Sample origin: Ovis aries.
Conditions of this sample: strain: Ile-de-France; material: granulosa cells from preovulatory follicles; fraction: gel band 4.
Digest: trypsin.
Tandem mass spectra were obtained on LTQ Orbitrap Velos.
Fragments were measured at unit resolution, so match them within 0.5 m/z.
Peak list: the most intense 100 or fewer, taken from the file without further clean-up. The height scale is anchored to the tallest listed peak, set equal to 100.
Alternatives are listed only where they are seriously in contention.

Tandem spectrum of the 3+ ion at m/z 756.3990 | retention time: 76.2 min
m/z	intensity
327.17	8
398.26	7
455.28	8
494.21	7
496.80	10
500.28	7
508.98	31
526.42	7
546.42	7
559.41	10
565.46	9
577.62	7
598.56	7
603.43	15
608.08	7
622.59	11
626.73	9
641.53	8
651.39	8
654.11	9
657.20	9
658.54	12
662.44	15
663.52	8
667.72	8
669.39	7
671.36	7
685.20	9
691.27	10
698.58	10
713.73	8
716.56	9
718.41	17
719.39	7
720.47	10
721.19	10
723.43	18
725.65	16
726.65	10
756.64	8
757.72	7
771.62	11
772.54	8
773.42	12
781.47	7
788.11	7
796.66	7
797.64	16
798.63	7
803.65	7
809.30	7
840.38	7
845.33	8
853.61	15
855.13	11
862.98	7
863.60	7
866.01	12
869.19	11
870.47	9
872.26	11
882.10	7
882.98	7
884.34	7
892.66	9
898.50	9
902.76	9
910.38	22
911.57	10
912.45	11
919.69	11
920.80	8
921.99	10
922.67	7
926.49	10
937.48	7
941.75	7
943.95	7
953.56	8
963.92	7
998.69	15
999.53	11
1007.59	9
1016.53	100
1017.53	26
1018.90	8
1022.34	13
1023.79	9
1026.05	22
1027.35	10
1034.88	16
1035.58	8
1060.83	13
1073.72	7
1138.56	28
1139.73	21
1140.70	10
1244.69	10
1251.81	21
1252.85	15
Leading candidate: LVGQGATAVLLDLPNSDGEAQAK (high, 99%)
Mods: none
Theoretical neutral mass: 2266.1805 Da
Error: -2.3 ppm
Measured neutral mass: 2266.175 Da
Peak identities: 398.26 is b4+; 455.28 is b5+; 508.98 is y10++; 526.42 is b6+; 546.42 is y5+; 565.46 is y11++; 603.43 is y6+; 626.73 is b13++; 698.58 is b8+; 718.41 is y7+; 719.39 is y7+ isotope; 797.64 is b9+; 798.63 is b9+ isotope; 892.66 is b10-H2O+; 1016.53 is y10+; 1017.53 is y10+ isotope; 1023.79 is b11+; 1244.69 is y12+; 1251.81 is b13+; 1252.85 is b13+ isotope